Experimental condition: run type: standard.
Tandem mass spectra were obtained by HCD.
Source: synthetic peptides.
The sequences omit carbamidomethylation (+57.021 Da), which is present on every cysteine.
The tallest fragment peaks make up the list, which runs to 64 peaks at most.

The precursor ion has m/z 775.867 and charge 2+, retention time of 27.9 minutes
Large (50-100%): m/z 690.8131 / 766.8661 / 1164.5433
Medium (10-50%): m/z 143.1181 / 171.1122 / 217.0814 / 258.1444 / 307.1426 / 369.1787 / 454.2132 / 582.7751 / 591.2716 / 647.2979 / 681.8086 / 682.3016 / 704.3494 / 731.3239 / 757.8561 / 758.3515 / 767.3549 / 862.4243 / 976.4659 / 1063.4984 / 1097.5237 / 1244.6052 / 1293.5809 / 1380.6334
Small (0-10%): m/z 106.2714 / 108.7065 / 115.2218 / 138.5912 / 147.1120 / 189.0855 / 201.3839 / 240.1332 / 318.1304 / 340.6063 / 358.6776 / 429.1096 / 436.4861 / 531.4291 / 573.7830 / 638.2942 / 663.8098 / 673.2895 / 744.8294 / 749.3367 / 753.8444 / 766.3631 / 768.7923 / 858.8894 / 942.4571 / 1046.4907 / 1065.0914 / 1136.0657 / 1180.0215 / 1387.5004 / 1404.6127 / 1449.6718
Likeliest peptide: GISETSNSALHFCK (confidence 99%)
Modified residues: only the fixed ones
Bond coverage: 11 of 13
Residues the ladder does not order: G1-I2, S8-A9
Peak labels:
y1+ 147.1120
y2+ 307.1426
y3+ 454.2132
y4+ 591.2716
y5+ 704.3494
y7+ 862.4243
y8+ 976.4659
y9+ 1063.4984
y10+ 1164.5433
y10++ 582.7751
y11+ 1293.5809
y11++ 647.2979
y12+ 1380.6334
y12++ 690.8131
b2+ 171.1122
b3+ 258.1444
b11+ 1097.5237
b12+ 1244.6052
b13+ 1404.6127
y11-H2O++ 638.2942
y12-H2O++ 681.8086
y12-NH3++ 682.3016
b3-H2O+ 240.1332
b4-H2O+ 369.1787
b10-H2O+ 942.4571
a2+ 143.1181
prec-H2O++ 766.8661
prec-NH3++ 767.3549
internal-TS 189.0855
internal-SE 217.0814
internal-SET 318.1304